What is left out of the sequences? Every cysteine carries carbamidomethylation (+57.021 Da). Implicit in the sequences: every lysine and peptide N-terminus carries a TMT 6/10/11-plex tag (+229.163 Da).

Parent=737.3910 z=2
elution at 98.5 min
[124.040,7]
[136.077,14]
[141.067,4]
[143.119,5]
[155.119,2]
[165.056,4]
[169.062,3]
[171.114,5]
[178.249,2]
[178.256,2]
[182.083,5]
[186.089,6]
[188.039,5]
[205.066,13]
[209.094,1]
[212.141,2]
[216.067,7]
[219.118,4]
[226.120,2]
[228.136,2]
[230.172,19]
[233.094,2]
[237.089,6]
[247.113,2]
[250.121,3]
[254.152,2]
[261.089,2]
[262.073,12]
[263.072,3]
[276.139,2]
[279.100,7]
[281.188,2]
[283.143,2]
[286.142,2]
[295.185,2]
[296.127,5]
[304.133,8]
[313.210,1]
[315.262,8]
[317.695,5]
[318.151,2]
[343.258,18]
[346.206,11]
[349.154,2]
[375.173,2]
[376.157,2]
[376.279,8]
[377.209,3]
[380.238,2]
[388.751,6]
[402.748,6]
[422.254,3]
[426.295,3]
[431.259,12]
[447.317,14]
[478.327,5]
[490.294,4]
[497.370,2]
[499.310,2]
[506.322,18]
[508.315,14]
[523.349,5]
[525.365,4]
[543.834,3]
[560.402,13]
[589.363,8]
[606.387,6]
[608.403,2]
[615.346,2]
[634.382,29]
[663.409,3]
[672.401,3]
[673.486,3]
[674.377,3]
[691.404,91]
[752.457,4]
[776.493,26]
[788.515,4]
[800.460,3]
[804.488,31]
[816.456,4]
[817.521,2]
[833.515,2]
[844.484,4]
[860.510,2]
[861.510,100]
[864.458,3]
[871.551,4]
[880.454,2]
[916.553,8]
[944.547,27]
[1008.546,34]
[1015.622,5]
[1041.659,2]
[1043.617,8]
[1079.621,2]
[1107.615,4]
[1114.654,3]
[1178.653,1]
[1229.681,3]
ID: LYQGIGM(ox)VANY
Posterior probability: 0.99
Chemical formula: C64[13C]4H105N14[15N]O19S
Error: +9.4 ppm
Intensity explained: 66%
Cleavages seen: 10 of 10
Protein: Peptidoglycan-binding LysM (Dhaf_2242, B8FSR2)
Protein positions: 141-151
Protein's organism: Desulfitobacterium hafniense
Measured neutral mass: 1472.767 Da
Order not fixed by the main ion series: none
Peak labels: 136.077 Imm-Y, 143.119 int(GI-CO), 171.114 int(GI), 182.083 y1+, 186.089 int(QG), 205.066 int(GM(ox)), 219.118 int(M(ox)V-CO), 228.136 int(GIG), 230.172 whole tag, 247.113 int(M(ox)V), 279.100 y2-NH3+, 296.127 y2+, 304.133 int(GM(ox)V), 315.262 a1+, 318.151 int(IGM(ox)), 343.258 b1+, 349.154 y3-H2O+, 375.173 int(GIGM(ox)), 478.327 a2+, 506.322 b2+, 606.387 a3+, 634.382 b3+, 663.409 a4+, 674.377 b4-NH3+, 691.404 b4+, 776.493 a5+, 804.488 b5+, 833.515 a6+, 844.484 b6-NH3+, 861.510 b6+, 944.547 b7-CH4SO+, 1008.546 b7+, 1043.617 b8-CH4SO+, 1079.621 a8+, 1107.615 b8+, 1114.654 b9-CH4SO+, 1178.653 b9+

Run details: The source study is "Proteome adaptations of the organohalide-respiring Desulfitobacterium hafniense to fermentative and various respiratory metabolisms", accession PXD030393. The sample is from Desulfitobacterium hafniense DCB-2. Experimental condition: strain: DCB-2; material: cells; extract: OFF-Gel peptide fraction; fraction: 06. Enzymatic digestion was performed using trypsin. Spectra from Orbitrap Fusion Lumos, fragmentation method HCD.